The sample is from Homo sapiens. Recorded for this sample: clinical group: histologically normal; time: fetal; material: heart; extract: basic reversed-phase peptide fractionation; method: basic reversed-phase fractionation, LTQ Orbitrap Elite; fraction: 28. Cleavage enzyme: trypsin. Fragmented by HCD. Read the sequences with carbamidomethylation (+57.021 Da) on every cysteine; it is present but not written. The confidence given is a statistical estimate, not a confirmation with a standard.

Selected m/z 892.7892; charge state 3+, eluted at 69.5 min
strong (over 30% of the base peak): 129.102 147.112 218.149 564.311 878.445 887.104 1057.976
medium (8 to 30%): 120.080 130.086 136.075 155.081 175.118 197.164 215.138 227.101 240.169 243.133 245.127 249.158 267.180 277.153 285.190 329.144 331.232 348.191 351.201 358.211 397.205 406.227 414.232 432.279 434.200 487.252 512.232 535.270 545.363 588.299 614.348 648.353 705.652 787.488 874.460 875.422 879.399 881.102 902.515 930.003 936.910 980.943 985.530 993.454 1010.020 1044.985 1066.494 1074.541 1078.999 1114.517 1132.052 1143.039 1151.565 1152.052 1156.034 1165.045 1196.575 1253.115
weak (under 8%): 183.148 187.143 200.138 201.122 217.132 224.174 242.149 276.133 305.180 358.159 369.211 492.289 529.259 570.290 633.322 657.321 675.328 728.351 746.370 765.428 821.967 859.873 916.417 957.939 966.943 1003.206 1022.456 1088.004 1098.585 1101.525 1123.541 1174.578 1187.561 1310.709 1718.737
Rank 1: (carb)-KLEDECSELKRDIDDLELTLAK (confidence 99%)
Molecular formula: C112H190N30O43S; Theoretical neutral mass: 2675.3324 Da; Precursor mass error: +5.0 ppm; Explained intensity: 53%; Bonds covered: 15 of 21; Protein's organism: Homo sapiens; Measured neutral mass: 2675.346 Da
Fragment annotation: y1-H2O (129.10); y1-NH3 (130.09); y1 (147.11); int LT-CO (187.14); y2-H2O (200.14); y2-NH3 (201.12); int LT (215.14); y2 (218.15); int LE (243.13); b2-H2O (267.18); b2 (285.19); y3 (331.23); int LED (358.16); b3-NH3 (397.21); b3 (414.23); y4 (432.28); b4-NH3 (512.23); b4 (529.26); y5 (545.36); y13^2+ (765.43); y7 (787.49); y14^2+ (821.97); b14-NH3^2+ (879.40); p-NH3^3+ (887.10); y8 (902.52); y16^2+ (930.00); b15-NH3^2+ (936.91); b16-NH3^2+ (993.45); y17^2+ (1010.02); b17-NH3^2+ (1057.98); b17^2+ (1066.49); y18^2+ (1074.54); b18-NH3^2+ (1114.52); y19-NH3^2+ (1123.54); y19^2+ (1132.05); b19-NH3^2+ (1165.05); y20-H2O^2+ (1187.56); y20^2+ (1196.58); y21^2+ (1253.12)